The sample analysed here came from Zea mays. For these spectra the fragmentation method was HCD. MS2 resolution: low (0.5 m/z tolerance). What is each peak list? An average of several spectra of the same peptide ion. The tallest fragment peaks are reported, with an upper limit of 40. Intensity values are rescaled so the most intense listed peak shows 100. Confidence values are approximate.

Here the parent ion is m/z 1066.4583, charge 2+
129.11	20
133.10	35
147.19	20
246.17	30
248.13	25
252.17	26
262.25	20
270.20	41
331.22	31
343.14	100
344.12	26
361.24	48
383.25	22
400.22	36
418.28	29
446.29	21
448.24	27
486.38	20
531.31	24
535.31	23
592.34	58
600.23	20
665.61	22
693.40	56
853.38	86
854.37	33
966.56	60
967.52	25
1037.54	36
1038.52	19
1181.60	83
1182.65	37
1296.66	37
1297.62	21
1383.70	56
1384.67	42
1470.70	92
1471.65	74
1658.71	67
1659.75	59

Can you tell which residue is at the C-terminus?
It is lysine (K).

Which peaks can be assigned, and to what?
147.19 → y1 +K
262.25 → y2 +D
448.24 → y3 +W
535.31 → y4 +S
592.34 → y5 +G
693.40 → y6 +T
853.38 → y7 +C[Carbamidomethyl]
966.56 → y8 +L
1037.54 → y9 +A
1181.60 → y11 +GS
1296.66 → y12 +D
1383.70 → y13 +S
1470.70 → y14 +S
1658.71 → y16 +GM
361.24 → b3 +ISC[Carbamidomethyl]
531.31 → b5 +LG
129.11 → y1-H2O
343.14 → b3-H2O
446.29 → a4
854.37 → y7 isotope
967.52 → y8 isotope
1038.52 → y9 isotope
1182.65 → y11 isotope
1297.62 → y12 isotope
1384.67 → y13 isotope
1471.65 → y14 isotope
1659.75 → y16 isotope

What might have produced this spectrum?
ISC[Carbamidomethyl]LGMSSDGSALC[Carbamidomethyl]TGSWDK
Match confidence: 99%

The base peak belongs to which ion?
m/z: 343.14 | Ion: b3-H2O | Description: the first 3 residues (ISC), charge 1+ after loss of water

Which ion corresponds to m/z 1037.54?
For m/z 1037.54, the assignment is y9: the last 9 residues (ALCTGSWDK), charge 1+.